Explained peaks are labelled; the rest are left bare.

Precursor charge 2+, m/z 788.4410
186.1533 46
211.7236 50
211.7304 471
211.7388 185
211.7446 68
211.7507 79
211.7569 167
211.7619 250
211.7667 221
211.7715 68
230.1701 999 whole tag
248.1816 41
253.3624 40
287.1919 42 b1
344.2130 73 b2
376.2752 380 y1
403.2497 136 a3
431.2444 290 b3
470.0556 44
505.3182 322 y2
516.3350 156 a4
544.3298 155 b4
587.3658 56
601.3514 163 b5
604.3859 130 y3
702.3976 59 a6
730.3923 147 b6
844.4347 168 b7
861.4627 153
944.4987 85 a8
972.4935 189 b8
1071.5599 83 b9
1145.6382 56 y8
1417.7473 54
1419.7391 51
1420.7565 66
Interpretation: (+229.16)-GGSLGENQVEK(+229.16)
ID confidence: 99%
Chemical formula: C61[13C]8H116N16[15N]2O23
Theoretical neutral mass: 1574.8670 Da
Mass error: +0.3 ppm
Explained intensity: 63%
Bonds covered: 10 of 10
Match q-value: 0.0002
From protein: Caldesmon 1 (Cald1, E9QA15)
Location: 198-208
Residues the ladder does not order: none

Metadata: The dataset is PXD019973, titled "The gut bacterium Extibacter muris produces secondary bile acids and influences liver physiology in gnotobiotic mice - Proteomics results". In terms of species, the sample is from Mus musculus. Sample details: material: liver. Enzyme: trypsin. The mass spectrometer was Q Exactive HF.